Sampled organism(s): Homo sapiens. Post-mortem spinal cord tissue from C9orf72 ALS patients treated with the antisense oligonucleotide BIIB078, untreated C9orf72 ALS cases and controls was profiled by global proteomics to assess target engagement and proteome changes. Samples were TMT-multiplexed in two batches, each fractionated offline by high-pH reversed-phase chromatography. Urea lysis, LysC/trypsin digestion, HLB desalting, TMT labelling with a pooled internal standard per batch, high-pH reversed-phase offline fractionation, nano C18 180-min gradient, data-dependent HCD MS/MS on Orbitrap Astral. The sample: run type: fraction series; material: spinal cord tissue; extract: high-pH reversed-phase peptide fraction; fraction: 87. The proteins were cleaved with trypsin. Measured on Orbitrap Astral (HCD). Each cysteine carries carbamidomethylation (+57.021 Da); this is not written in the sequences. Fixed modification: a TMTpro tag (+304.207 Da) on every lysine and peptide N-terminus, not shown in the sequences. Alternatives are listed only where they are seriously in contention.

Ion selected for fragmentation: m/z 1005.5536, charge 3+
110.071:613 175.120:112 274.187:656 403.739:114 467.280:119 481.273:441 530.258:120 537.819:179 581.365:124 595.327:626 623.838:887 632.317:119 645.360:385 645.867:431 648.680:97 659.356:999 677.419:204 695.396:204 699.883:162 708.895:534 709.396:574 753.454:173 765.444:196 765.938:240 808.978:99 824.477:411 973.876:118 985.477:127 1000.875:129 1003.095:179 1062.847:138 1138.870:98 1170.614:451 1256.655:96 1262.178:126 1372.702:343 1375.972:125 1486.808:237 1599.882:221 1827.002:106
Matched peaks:
m/z 175.120: y(1) +R
m/z 274.187: y(2) +V
m/z 1170.614: y(10)
m/z 1372.702: y(12) +TT
m/z 581.365: b(2) +YL
m/z 753.454: b(4) +AT
m/z 824.477: b(5) +A
m/z 481.273: b(6)(2+) +H
m/z 537.819: b(7)(2+) +I
m/z 595.327: b(8)(2+) +D
m/z 623.838: b(9)(2+) +G
m/z 659.356: b(10)(2+) +A
m/z 708.895: b(11)(2+) +V
m/z 765.444: b(12)(2+) +I
m/z 699.883: b(11)-H2O(2+)
m/z 1827.002: b(15)-H2O
m/z 110.071: immonium H
m/z 709.396: b(11)(2+) M+1
ID: YLATAHIDGAVIITTPQEVSLQDVR, 99%
Calculated mass: 3013.6409 Da | Protein match: Cytosolic Fe-S cluster assembly factor NUBP1 (NUBP1, P53384) | Position in protein: 186-210 | Taxon: Homo sapiens